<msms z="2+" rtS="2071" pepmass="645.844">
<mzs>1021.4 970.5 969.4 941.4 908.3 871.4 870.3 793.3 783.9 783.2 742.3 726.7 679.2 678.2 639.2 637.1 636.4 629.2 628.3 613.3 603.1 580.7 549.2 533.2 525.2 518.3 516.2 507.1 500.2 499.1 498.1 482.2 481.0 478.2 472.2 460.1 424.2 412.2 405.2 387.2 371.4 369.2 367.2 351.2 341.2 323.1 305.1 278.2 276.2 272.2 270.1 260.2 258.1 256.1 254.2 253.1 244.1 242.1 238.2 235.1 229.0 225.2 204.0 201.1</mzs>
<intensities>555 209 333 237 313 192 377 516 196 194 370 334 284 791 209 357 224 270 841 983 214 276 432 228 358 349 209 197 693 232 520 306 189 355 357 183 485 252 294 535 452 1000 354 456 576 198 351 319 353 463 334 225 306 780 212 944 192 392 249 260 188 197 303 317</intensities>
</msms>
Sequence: LRIDDEQVFR
Chance of being right: 99%
PTMs: none
Chemical formula: C56H91N17O18
Monoisotopic mass: 1289.6728 Da
Explained intensity: 30%
Bonds covered: 7 of 9
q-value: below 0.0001
Protein match: Probable licABCH operon regulator (licR, P46321)
Location: 64-73
Residues whose order the peaks leave open: L1-R2, F9-R10
What each peak is:
| m/z | ion |
|---|---|
| 242.1 | a(2)+ |
| 270.1 | b(2)+ |
| 481.0 | b(4)-NH3+ |
| 498.1 | b(4)+ |
| 499.1 | b(4)+ isotope |
| 549.2 | y(4)+ |
| 613.3 | b(5)+ |
| 678.2 | y(5)+ |
| 679.2 | y(5)+ isotope |
| 742.3 | b(6)+ |
| 793.3 | y(6)+ |
| 870.3 | b(7)+ |
| 871.4 | b(7)+ isotope |
| 908.3 | y(7)+ |
| 941.4 | a(8)+ |
| 969.4 | b(8)+ |
| 970.5 | b(8)+ isotope |
| 1021.4 | y(8)+ |

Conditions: In terms of species, the sample is from Bacillus subtilis subsp. subtilis NCIB 3610 = ATCC 6051 = DSM 10. Conditions of this sample: strain: NCIB 3610; material: pellicle biofilm cells; time: 32 h. Proteins were digested with trypsin. Fragment ions were generated by HCD. Fragment tolerance: 0.5 m/z.